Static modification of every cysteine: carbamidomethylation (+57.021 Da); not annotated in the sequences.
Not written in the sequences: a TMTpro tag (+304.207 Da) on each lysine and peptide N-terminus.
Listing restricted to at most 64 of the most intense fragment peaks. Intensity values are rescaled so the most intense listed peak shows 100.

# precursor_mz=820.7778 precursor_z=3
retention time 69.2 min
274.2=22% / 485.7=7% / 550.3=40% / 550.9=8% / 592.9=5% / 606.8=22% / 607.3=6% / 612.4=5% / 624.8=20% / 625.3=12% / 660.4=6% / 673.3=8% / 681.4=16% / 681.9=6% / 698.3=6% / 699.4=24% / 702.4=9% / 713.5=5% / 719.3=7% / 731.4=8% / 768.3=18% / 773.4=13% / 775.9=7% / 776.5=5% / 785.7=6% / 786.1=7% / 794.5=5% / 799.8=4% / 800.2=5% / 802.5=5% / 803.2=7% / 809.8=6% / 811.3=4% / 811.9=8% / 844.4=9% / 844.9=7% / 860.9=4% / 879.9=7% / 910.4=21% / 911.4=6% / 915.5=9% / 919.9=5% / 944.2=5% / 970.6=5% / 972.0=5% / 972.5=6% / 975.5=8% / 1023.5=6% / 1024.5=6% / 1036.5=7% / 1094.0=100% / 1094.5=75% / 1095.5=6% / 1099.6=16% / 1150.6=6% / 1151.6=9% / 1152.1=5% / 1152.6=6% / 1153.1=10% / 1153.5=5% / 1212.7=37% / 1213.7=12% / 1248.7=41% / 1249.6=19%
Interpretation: HGITEQELPQLHAAIEDVR
Est. probability: 99%
Precursor error: +0.9 ppm | Matched intensity: 60% | Cleavages seen: 15 of 18 | Organism: Streptomyces formicae
Fragment ions:
274.2=22% <y2> / 485.7=7% <unassigned> / 550.3=40% <b7^2> / 550.9=8% <unassigned> / 592.9=5% <unassigned> / 606.8=22% <b8^2> / 607.3=6% <unassigned> / 612.4=5% <b3> / 624.8=20% <y11^2> / 625.3=12% <unassigned> / 660.4=6% <unassigned> / 673.3=8% <unassigned> / 681.4=16% <y12^2> / 681.9=6% <unassigned> / 698.3=6% <unassigned> / 699.4=24% <unassigned> / 702.4=9% <y6> / 713.5=5% <b4> / 719.3=7% <b10^2> / 731.4=8% <unassigned> / 768.3=18% <unassigned> / 773.4=13% <y7> / 775.9=7% <b11^2> / 776.5=5% <unassigned> / 785.7=6% <unassigned> / 786.1=7% <unassigned> / 794.5=5% <unassigned> / 799.8=4% <unassigned> / 800.2=5% <unassigned> / 802.5=5% <unassigned> / 803.2=7% <unassigned> / 809.8=6% <y14^2> / 811.3=4% <unassigned> / 811.9=8% <unassigned> / 844.4=9% <b12^2> / 844.9=7% <unassigned> / 860.9=4% <unassigned> / 879.9=7% <b13^2> / 910.4=21% <y8> / 911.4=6% <y8 isotope> / 915.5=9% <b14^2> / 919.9=5% <unassigned> / 944.2=5% <unassigned> / 970.6=5% <b6> / 972.0=5% <b15^2> / 972.5=6% <unassigned> / 975.5=8% <unassigned> / 1023.5=6% <y9> / 1024.5=6% <unassigned> / 1036.5=7% <b16^2> / 1094.0=100% <b17^2> / 1094.5=75% <unassigned> / 1095.5=6% <unassigned> / 1099.6=16% <b7> / 1150.6=6% <unassigned> / 1151.6=9% <y10> / 1152.1=5% <unassigned> / 1152.6=6% <unassigned> / 1153.1=10% <unassigned> / 1153.5=5% <unassigned> / 1212.7=37% <b8> / 1213.7=12% <b8 isotope> / 1248.7=41% <y11> / 1249.6=19% <y11 isotope>

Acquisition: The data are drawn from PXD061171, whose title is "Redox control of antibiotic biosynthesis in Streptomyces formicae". The origin of the sample is Streptomyces formicae. Digestion of the proteins employed trypsin. MS/MS on Orbitrap Eclipse, fragmentation by CID. Fragment masses are of low resolution, good to about 0.5 m/z.